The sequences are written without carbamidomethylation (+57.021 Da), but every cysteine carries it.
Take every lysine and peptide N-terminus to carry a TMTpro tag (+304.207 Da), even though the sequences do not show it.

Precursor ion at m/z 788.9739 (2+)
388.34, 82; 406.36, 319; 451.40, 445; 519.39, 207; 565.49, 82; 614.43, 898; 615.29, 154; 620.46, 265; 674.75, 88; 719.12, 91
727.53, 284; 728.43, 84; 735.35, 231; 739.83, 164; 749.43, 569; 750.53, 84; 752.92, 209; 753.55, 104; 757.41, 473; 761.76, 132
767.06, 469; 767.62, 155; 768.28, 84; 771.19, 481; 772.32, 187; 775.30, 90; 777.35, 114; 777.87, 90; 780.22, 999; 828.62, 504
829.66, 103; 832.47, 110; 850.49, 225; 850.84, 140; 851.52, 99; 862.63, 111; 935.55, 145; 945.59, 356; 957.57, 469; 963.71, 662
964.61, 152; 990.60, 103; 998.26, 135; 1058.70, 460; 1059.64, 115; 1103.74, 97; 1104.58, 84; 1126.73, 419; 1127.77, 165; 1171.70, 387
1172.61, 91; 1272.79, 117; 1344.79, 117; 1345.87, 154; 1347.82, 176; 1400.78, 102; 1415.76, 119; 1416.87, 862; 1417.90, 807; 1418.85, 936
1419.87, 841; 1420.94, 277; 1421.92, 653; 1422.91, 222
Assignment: TLTETIYK (very strong)
Calculated monoisotopic mass: 1575.9369 Da | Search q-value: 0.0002 | From protein: 7SK snRNA methylphosphate capping enzyme (MEPCE, Q7L2J0) | Species: Homo sapiens | Observed mass: 1575.933 Da | Order not shown by the fragments: none
Peak labels:
- b1+, 406.36
- y1+, 451.40
- b2+, 519.39
- y2+, 614.43
- y2+ M+1, 615.29
- b3+, 620.46
- y3+, 727.53
- y3+ M+1, 728.43
- b4+, 749.43
- b4+ M+1, 750.53
- parent-H2O++, 780.22
- y4+, 828.62
- y4+ M+1, 829.66
- b5-H2O+, 832.47
- b5+, 850.49
- b6-H2O+, 945.59
- y5+, 957.57
- b6+, 963.71
- b6+ M+1, 964.61
- y6+, 1058.70
- y6+ M+1, 1059.64
- b7+, 1126.73
- b7+ M+1, 1127.77
- y7+, 1171.70
- y7+ M+1, 1172.61

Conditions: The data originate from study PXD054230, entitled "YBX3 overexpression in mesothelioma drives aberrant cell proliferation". Species sampled: Homo sapiens. Experimental condition: material: cultured cells; extract: OOPS interface (RNA-bound proteins); mixed conditions: mesothelioma patient-derived cell lines 7T, 8T, 13T and healthy primary control cells. Cleaved with trypsin. Fragmentation by CID; spectra measured on Orbitrap Fusion Lumos. Expect fragment mass errors of up to 0.5 m/z.